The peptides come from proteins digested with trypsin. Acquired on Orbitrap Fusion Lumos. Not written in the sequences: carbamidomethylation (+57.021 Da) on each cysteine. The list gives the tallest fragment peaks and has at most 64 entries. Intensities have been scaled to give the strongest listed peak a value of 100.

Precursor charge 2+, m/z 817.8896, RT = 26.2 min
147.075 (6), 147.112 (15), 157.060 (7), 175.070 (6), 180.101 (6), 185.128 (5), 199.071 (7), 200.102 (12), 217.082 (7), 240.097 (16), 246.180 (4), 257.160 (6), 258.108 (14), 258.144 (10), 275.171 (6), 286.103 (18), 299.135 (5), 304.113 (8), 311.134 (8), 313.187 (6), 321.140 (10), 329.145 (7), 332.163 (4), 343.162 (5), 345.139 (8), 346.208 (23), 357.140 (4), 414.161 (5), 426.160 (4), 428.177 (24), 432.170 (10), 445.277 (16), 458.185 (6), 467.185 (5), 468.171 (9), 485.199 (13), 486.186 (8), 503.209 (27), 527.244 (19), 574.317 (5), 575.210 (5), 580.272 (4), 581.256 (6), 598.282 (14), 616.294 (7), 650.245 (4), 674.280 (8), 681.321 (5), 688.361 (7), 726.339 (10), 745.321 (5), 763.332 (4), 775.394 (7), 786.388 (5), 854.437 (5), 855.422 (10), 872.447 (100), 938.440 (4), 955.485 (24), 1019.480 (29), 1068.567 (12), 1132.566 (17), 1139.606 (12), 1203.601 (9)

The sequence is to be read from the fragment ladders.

Precursor m/z 817.8896 at 2+ works out to 1633.765 Da neutral mass.

y fragments, read from the C-terminus, starting with one water and one proton (19.018):
y1 147.112: +128.094 = K
y2 275.171: +128.059 = Q
y3 346.208: +71.037 = A
y4 445.277: +99.069 = V
y5 574.317: +129.040 = E
y6 688.361: +114.044 = N
y7 775.394: +87.033 = S
y8 872.447: +97.053 = P
y9 1019.480: +147.033 = M(+15.99)
y10 1132.566: +113.086 = L/I
y11 1203.601: +71.035 = A
From the last y ion to the intact peptide (MH+): 431.17 = a stretch that the mass alone does not identify

b ladder from the N-terminus, baseline proton = 1.007:
b2 175.070: +174.063 = a gap consistent with S + S
b3 304.113: +129.043 = E
b4 432.170: +128.057 = Q
b5 503.209: +71.039 = A
b6 616.294: +113.085 = L/I
b7 763.332: +147.038 = M(+15.99)

Reading, N- to C-terminus: <174.063>EQALM(+15.99)PSNEVAQK (unresolved stretches are given as masses). Leu and Ile weigh the same, so both are written L.

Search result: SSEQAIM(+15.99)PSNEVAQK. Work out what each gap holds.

The gap of 174.063 is SS, calculated 174.064.
Its calculated mass is 1633.762 Da, and the precursor gives 1633.765.

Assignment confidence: very high, 99%
What each peak is:
| m/z | ion |
|---|---|
| 147.08 | a2 |
| 147.11 | y1 |
| 157.06 | b2-H2O |
| 175.07 | b2 |
| 185.13 | int(AI) |
| 199.07 | int(SE-H2O) |
| 200.10 | int(QA) |
| 217.08 | int(SE) |
| 240.10 | int(EQ-H2O) |
| 257.16 | y2-H2O |
| 258.11 | int(EQ) |
| 258.14 | y2-NH3 |
| 275.17 | y2 |
| 286.10 | b3-H2O |
| 299.14 | int(PSN) |
| 304.11 | b3 |
| 311.13 | int(EQA-H2O) |
| 313.19 | int(QAI) |
| 329.15 | int(EQA) |
| 332.16 | int(AIM(+15.99)) |
| 343.16 | int(NEV) |
| 345.14 | int(SEQ) |
| 346.21 | y3 |
| 414.16 | b4-H2O |
| 428.18 | int(PSNE) |
| 432.17 | b4 |
| 445.28 | y4 |
| 485.20 | b5-H2O |
| 486.19 | b5-NH3 |
| 503.21 | b5 |
| 527.24 | int(PSNEV) |
| 574.32 | y5 |
| 598.28 | b6-H2O |
| 616.29 | b6 |
| 688.36 | y6 |
| 745.32 | b7-H2O |
| 763.33 | b7 |
| 775.39 | y7 |
| 854.44 | y8-H2O |
| 855.42 | y8-NH3 |
| 872.45 | y8 |
| 955.49 | y9-CH4SO |
| 1019.48 | y9 |
| 1068.57 | y10-CH4SO |
| 1132.57 | y10 |
| 1139.61 | y11-CH4SO |
| 1203.60 | y11 |